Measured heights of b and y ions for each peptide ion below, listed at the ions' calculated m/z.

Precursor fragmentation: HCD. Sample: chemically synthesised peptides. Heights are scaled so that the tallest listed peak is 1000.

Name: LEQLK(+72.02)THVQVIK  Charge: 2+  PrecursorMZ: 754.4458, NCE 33
- 147.113 | 877 <y1>;
- 243.134 | 730 <b2>;
- 260.197 | 656 <y2>;
- 359.265 | 222 <y3>;
- 371.193 | 974 <b3>;
- 484.277 | 120 <b4>;
- 487.324 | 361 <y4>;
- 512.811 | 65 <y8^2+>;
- 569.353 | 59 <y9^2+>;
- 575.317 | 124 <b9^2+>;
- 586.392 | 250 <y5>;
- 633.382 | 177 <y10^2+>;
- 684.393 | 80 <b5>;
- 723.451 | 404 <y6>;
- 785.440 | 73 <b6>;
- 824.499 | 1000 <y7>;
- 922.499 | 166 <b7>;
- 1021.568 | 200 <b8>;
- 1024.615 | 781 <y8>;
- 1137.699 | 479 <y9>;
- 1149.626 | 247 <b9>;
- 1248.695 | 346 <b10>;
- 1265.758 | 193 <y10>;
- 1361.779 | 95 <b11>

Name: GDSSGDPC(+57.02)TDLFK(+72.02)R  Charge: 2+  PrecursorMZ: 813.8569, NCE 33
- 173.056 | 151 <b2>;
- 175.119 | 1000 <y1>;
- 347.120 | 233 <b4>;
- 635.388 | 147 <y4>;
- 750.414 | 156 <y5>;
- 851.462 | 201 <y6>

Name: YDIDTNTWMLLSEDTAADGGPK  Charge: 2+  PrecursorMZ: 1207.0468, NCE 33
- 147.113 | 194 <y1>;
- 244.166 | 498 <y2>;
- 279.098 | 354 <b2>;
- 301.187 | 181 <y3>;
- 358.208 | 1000 <y4>;
- 473.235 | 322 <y5>;
- 544.273 | 379 <y6>;
- 716.357 | 496 <y8>;
- 831.384 | 224 <y9>;
- 1047.459 | 989 <y11>;
- 1160.543 | 630 <y12>;
- 1273.627 | 553 <y13>;
- 1404.667 | 386 <y14>

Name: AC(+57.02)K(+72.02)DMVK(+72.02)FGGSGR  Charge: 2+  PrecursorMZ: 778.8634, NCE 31
- 175.119 | 228 <y1>;
- 319.172 | 77 <y3>;
- 376.194 | 268 <y4>;
- 433.215 | 623 <y5>;
- 547.218 | 37 <b4>;
- 580.284 | 1000 <y6>;
- 678.259 | 9 <b5>;
- 691.808 | 24 <b12^2+>;
- 743.345 | 13 <y12^2+>;
- 780.400 | 954 <y7>;
- 879.468 | 447 <y8>;
- 1010.509 | 491 <y9>;
- 1124.511 | 3 <b8>;
- 1125.536 | 761 <y10>;
- 1238.554 | 7 <b10>;
- 1325.652 | 490 <y11>

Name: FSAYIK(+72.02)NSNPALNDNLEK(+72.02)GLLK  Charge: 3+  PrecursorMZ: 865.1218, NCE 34
- 147.113 | 910 <y1>;
- 187.144 | 258 <y3^2+>;
- 235.108 | 419 <b2>;
- 260.197 | 458 <y2>;
- 306.145 | 299 <b3>;
- 430.302 | 697 <y4>;
- 582.292 | 289 <b5>;
- 630.419 | 373 <y5>;
- 759.461 | 494 <y6>;
- 782.408 | 262 <b6>;
- 872.545 | 366 <y7>;
- 986.588 | 252 <y8>;
- 1097.526 | 376 <b9>;
- 1101.615 | 531 <y9>;
- 1215.658 | 1000 <y10>;
- 1328.742 | 514 <y11>

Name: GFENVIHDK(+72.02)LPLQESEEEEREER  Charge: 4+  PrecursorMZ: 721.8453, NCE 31
- 175.119 | 200 <y1>;
- 205.097 | 293 <b2>;
- 283.135 | 3 <y6^3+>;
- 295.156 | 29 <y4^2+>;
- 304.162 | 160 <y2>;
- 334.140 | 9 <b3>;
- 359.678 | 51 <y5^2+>;
- 409.212 | 1 <b10^3+>;
- 424.199 | 19 <y6^2+>;
- 433.204 | 7 <y3>;
- 448.183 | 6 <b4>;
- 479.258 | 3 <b12^3+>;
- 488.720 | 11 <y7^2+>;
- 547.251 | 38 <b5>;
- 553.241 | 42 <y8^2+>;
- 553.920 | 183 <y13^3+>;
- 556.772 | 60 <b9^2+>;
- 589.305 | 71 <y4>;
- 596.757 | 101 <y9^2+>;
- 613.314 | 17 <b10^2+>;
- 660.335 | 32 <b6>;
- 661.279 | 139 <y10^2+>;
- 661.841 | 23 <b11^2+>;
- 718.348 | 46 <y5>;
- 725.308 | 393 <y11^2+>;
- 742.349 | 254 <y17^3+>;
- 780.043 | 100 <y18^3+>;
- 781.850 | 217 <y12^2+>;
- 813.066 | 63 <y19^3+>;
- 830.376 | 1000 <y13^2+>;
- 851.081 | 186 <y20^3+>;
- 886.919 | 115 <y14^2+>;
- 890.449 | 34 <b15^2+>;
- 894.095 | 374 <y21^3+>;
- 912.421 | 42 <b8>;
- 943.118 | 10 <y22^3+>;
- 986.977 | 83 <y15^2+>;
- 1044.490 | 134 <y16^2+>;
- 1112.537 | 97 <b9>;
- 1113.019 | 126 <y17^2+>;
- 1169.562 | 14 <y18^2+>;
- 1225.621 | 100 <b10>;
- 1355.628 | 5 <b22^2+>;
- 1449.609 | 15 <y11>

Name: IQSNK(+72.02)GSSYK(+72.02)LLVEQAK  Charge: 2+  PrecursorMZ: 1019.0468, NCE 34
- 147.113 | 43 <y1>;
- 218.150 | 34 <y2>;
- 242.150 | 21 <b2>;
- 329.182 | 487 <b3>;
- 346.208 | 19 <y3>;
- 443.225 | 1000 <b4>;
- 519.249 | 18 <b9^2+>;
- 643.341 | 367 <b5>;
- 854.959 | 50 <y14^2+>;
- 1337.731 | 29 <y11>;
- 1708.912 | 74 <y14>

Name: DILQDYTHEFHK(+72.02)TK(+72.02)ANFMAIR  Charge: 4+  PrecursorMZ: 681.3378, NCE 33
- 175.119 | 1000 <y1>;
- 229.118 | 643 <b2>;
- 288.203 | 158 <y2>;
- 359.240 | 610 <y3>;
- 490.281 | 383 <y4>;
- 637.349 | 323 <y5>;
- 751.392 | 469 <y6>;
- 822.429 | 585 <y7>;
- 832.078 | 191 <y19^3+>;
- 1022.545 | 790 <y8>;
- 1043.497 | 505 <b16^2+>;
- 1123.593 | 331 <y9>;
- 1127.042 | 398 <y17^2+>;
- 1323.709 | 202 <y10>

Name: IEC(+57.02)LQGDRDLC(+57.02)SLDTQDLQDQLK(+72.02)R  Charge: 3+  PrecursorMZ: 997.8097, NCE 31
- 175.119 | 659 <y1>;
- 243.134 | 604 <b2>;
- 366.206 | 10 <y5^2+>;
- 375.235 | 463 <y2>;
- 403.165 | 28 <b3>;
- 430.235 | 160 <y6^2+>;
- 488.319 | 619 <y3>;
- 516.249 | 61 <b4>;
- 544.291 | 43 <y8^2+>;
- 608.320 | 25 <y9^2+>;
- 616.378 | 516 <y4>;
- 644.307 | 60 <b5>;
- 658.844 | 45 <y10^2+>;
- 701.329 | 273 <b6>;
- 731.405 | 717 <y5>;
- 772.899 | 57 <y12^2+>;
- 816.415 | 58 <y13^2+>;
- 859.463 | 779 <y6>;
- 888.898 | 29 <b15^2+>;
- 952.927 | 25 <b16^2+>;
- 972.547 | 442 <y7>;
- 1010.441 | 43 <b17^2+>;
- 1087.484 | 16 <b9>;
- 1087.574 | 1000 <y8>;
- 1146.050 | 112 <y18^2+>;
- 1200.568 | 52 <b10>;
- 1215.633 | 305 <y9>;
- 1309.097 | 13 <b22^2+>;
- 1316.680 | 327 <y10>;
- 1375.148 | 9 <y22^2+>;
- 1431.707 | 431 <y11>;
- 1560.714 | 269 <b13>;
- 1631.823 | 84 <y13>;
- 1675.741 | 101 <b14>

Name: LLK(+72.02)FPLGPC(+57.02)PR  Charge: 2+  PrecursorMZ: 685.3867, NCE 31
- 175.119 | 398 <y1>;
- 227.175 | 221 <b2>;
- 272.172 | 227 <y2>;
- 421.263 | 4 <b7^2+>;
- 427.292 | 1000 <b3>;
- 529.255 | 419 <y4>;
- 574.360 | 117 <b4>;
- 586.277 | 108 <y5>;
- 671.413 | 35 <b5>;
- 699.361 | 20 <y6>;
- 784.497 | 39 <b6>;
- 1256.682 | 20 <y10>

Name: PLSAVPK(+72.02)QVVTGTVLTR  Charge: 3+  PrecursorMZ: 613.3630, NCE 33
- 175.119 | 551 <y1>;
- 211.144 | 171 <b2>;
- 295.187 | 61 <y5^2+>;
- 298.176 | 375 <b3>;
- 369.213 | 279 <b4>;
- 383.229 | 203 <b7^2+>;
- 389.251 | 63 <y3>;
- 468.282 | 670 <b5>;
- 496.792 | 70 <b9^2+>;
- 646.388 | 392 <y6>;
- 685.904 | 85 <y12^2+>;
- 747.436 | 1000 <y7>;
- 846.504 | 713 <y8>;
- 893.509 | 174 <b8>;
- 945.573 | 344 <y9>;
- 992.578 | 86 <b9>;
- 1073.631 | 158 <y10>

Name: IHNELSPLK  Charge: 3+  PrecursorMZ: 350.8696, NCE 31
- 147.113 | 512 <y1>;
- 179.128 | 314 <y3^2+>;
- 222.644 | 54 <y4^2+>;
- 247.622 | 100 <b4^2+>;
- 251.150 | 403 <b2>;
- 260.197 | 256 <y2>;
- 304.164 | 29 <b5^2+>;
- 347.680 | 72 <b6^2+>;
- 357.250 | 812 <y3>;
- 365.193 | 181 <b3>;
- 396.206 | 23 <b7^2+>;
- 444.282 | 933 <y4>;
- 452.748 | 3 <b8^2+>;
- 469.259 | 44 <y8^2+>;
- 494.236 | 1000 <b4>;
- 557.366 | 25 <y5>;
- 607.320 | 211 <b5>;
- 694.352 | 27 <b6>;
- 791.405 | 2 <b7>

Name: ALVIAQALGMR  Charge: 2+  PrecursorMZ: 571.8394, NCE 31
- 175.119 | 202 <y1>;
- 185.128 | 947 <b2>;
- 284.197 | 672 <b3>;
- 306.159 | 28 <y2>;
- 338.184 | 17 <y6^2+>;
- 363.181 | 198 <y3>;
- 373.703 | 21 <y7^2+>;
- 397.281 | 72 <b4>;
- 430.245 | 21 <y8^2+>;
- 468.318 | 51 <b5>;
- 476.265 | 181 <y4>;
- 479.779 | 3 <y9^2+>;
- 547.302 | 293 <y5>;
- 596.377 | 25 <b6>;
- 667.414 | 9 <b7>;
- 675.361 | 371 <y6>;
- 746.398 | 1000 <y7>;
- 780.498 | 3 <b8>;
- 859.482 | 731 <y8>;
- 958.550 | 353 <y9>

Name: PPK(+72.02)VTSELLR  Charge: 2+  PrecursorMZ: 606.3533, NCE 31
- 175.119 | 390 <y1>;
- 195.113 | 58 <b2>;
- 288.203 | 76 <y2>;
- 298.176 | 174 <b5^2+>;
- 395.229 | 173 <b3>;
- 401.287 | 102 <y3>;
- 409.243 | 324 <y7^2+>;
- 462.755 | 2 <b8^2+>;
- 494.297 | 121 <b4>;
- 509.301 | 78 <y8^2+>;
- 519.297 | 2 <b9^2+>;
- 530.330 | 16 <y4>;
- 557.827 | 1000 <y9^2+>;
- 595.345 | 32 <b5>;
- 617.362 | 65 <y5>;
- 718.409 | 298 <y6>;
- 811.420 | 77 <b7>;
- 817.478 | 729 <y7>;
- 924.504 | 66 <b8>;
- 1017.594 | 198 <y8>;
- 1037.588 | 21 <b9>;
- 1114.647 | 283 <y9>